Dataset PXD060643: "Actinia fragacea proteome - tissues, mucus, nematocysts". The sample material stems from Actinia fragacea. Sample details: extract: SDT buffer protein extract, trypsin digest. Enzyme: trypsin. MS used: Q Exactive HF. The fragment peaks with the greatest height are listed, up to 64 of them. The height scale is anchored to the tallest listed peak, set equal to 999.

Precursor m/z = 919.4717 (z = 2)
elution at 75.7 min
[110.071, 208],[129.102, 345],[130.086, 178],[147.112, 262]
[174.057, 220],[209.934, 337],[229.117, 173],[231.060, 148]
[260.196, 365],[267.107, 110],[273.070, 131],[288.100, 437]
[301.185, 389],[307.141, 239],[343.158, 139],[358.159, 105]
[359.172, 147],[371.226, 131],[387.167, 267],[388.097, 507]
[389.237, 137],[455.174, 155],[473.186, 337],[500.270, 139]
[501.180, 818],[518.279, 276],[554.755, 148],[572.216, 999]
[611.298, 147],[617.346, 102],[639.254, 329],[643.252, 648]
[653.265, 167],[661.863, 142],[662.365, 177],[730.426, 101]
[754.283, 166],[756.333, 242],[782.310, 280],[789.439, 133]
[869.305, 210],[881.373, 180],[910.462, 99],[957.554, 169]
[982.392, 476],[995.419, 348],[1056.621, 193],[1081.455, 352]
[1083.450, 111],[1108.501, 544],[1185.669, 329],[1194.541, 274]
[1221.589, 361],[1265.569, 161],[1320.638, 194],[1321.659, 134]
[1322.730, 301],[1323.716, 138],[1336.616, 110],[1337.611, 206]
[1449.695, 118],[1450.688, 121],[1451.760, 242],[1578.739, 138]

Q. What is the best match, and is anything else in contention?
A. (ac)-MNVEHEVNLLVEELK (99%)

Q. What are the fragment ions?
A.
m/z 110.071: imm. H
m/z 129.102: y1-H2O+
m/z 130.086: y1-NH3+
m/z 147.112: y1+
m/z 174.057: b1+
m/z 229.117: internal VE
m/z 260.196: y2+
m/z 267.107: internal EH
m/z 288.100: b2+
m/z 343.158: internal NVE
m/z 358.159: internal VEE
m/z 359.172: a3+
m/z 371.226: y3-H2O+
m/z 387.167: b3+
m/z 389.237: y3+
m/z 500.270: y4-H2O+
m/z 518.279: y4+
m/z 554.755: b9++
m/z 611.298: b10++
m/z 617.346: y5+
m/z 653.265: b5+
m/z 661.863: y11++
m/z 662.365: y11++ M+1
m/z 730.426: y6+
m/z 782.310: b6+
m/z 881.373: b7+
m/z 910.462: precursor-H2O++
m/z 957.554: y8+
m/z 995.419: b8+
m/z 1056.621: y9+
m/z 1108.501: b9+
m/z 1185.669: y10+
m/z 1221.589: b10+
m/z 1320.638: b11+
m/z 1322.730: y11+
m/z 1449.695: b12+
m/z 1450.688: b12+ M+1
m/z 1451.760: y12+
m/z 1578.739: b13+

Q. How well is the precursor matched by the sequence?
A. Referenced to the computed m/z of 919.4719, the error is -0.2 ppm.